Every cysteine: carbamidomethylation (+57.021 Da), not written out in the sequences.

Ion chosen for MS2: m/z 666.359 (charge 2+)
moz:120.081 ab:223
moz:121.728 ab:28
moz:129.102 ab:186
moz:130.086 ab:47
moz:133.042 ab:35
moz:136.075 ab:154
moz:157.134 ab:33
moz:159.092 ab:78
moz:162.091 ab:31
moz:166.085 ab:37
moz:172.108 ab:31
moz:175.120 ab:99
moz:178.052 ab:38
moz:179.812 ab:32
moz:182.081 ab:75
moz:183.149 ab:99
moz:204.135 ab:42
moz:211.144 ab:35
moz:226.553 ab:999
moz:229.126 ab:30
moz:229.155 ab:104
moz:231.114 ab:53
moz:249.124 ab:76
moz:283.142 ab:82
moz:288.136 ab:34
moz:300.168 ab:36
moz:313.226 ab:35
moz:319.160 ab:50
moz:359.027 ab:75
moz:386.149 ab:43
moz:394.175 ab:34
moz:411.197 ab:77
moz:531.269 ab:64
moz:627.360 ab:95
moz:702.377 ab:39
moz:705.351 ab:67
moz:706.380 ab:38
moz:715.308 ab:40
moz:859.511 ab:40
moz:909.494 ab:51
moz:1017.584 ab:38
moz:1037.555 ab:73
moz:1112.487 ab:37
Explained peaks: 182.08 [y(1)]; 705.35 [y(6)]; 313.23 [b(3)]; 627.36 [b(5)]; 909.49 [b(8)]; 1037.56 [b(9)]; 136.08 [Imm-Y]; 159.09 [Imm-W]
Best hit: KAIWQPGQQLY
How sure: favoured, 80%
Competing matches: none
Neutral mass: 1330.703 Da

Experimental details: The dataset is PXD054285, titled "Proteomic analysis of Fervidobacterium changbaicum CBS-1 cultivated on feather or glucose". The sample was obtained from Fervidobacterium changbaicum. Experimental condition: strain: CBS-1; genome: CP026721. Digestion was done with trypsin. Measurements were performed with Orbitrap Exploris 480 as the instrument.